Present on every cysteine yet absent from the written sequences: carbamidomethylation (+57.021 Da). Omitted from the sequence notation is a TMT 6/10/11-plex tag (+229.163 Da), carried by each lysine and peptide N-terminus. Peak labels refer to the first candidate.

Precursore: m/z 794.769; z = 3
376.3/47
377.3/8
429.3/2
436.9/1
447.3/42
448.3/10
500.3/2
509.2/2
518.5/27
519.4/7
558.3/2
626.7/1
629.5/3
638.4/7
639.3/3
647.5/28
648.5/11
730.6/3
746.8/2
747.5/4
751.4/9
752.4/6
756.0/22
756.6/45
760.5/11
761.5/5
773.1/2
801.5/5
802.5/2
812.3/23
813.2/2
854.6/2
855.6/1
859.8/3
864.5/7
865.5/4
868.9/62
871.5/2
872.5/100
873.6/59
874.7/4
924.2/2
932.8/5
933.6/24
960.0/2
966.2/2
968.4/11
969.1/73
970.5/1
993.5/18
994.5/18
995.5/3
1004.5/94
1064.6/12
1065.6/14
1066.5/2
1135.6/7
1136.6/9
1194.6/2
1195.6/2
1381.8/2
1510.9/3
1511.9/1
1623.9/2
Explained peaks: {"376.3": "y(1) +K", "447.3": "y(2) +A", "518.5": "y(3) +A", "647.5": "y(4) +E", "760.5": "y(5) +I", "873.6": "y(6) +L", "1510.9": "y(12)", "558.3": "b(3) +SLQ", "730.6": "b(5) +GD", "801.5": "b(6) +A", "872.5": "b(7) +A", "1194.6": "b(10) +PPQ", "812.3": "b(14)²⁺", "868.9": "b(15)²⁺ +I", "1004.5": "b(18)²⁺ +EAA", "429.3": "y(2)-H2O", "500.3": "y(3)-H2O", "629.5": "y(4)-H2O", "854.6": "b(7)-H2O", "377.3": "y(1)+i", "448.3": "y(2)+i", "519.4": "y(3)+i", "648.5": "y(4)+i", "761.5": "y(5)+i", "802.5": "b(6)+i", "855.6": "b(7)-H2O+i", "874.7": "y(6)+i", "1195.6": "b(10)+i", "1511.9": "y(12)+i"}
Candidate: SLQGDAAPPQGEELIEAAK
Confidence in the match: 0.99
Other contenders: nothing close
Molecular formula: C98[13C]8H174N24[15N]2O35; Backbone bonds with an ion: 11 of 18; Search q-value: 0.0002; From protein: Diacylglycerol kinase zeta (DGKZ, Q13574); Location: 781-799; Protein's organism: Homo sapiens; Neutral mass: 2381.285 Da

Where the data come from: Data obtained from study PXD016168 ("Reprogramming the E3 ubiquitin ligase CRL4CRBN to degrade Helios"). Biological source: Homo sapiens. Sample conditions: run type: fraction series; strain: Jurkat; material: cells; health: T-cell acute lymphoblastic leukemia cell line; time: 4 hours; tmt channels: vehicle (DMSO) x3, ALV1 1 µM, ALV2 1 µM; fraction: 24. The protein sample was treated with trypsin for digestion. Acquired on Orbitrap Fusion Lumos with CID. Low-resolution MS/MS; allow 0.5 m/z on fragment masses.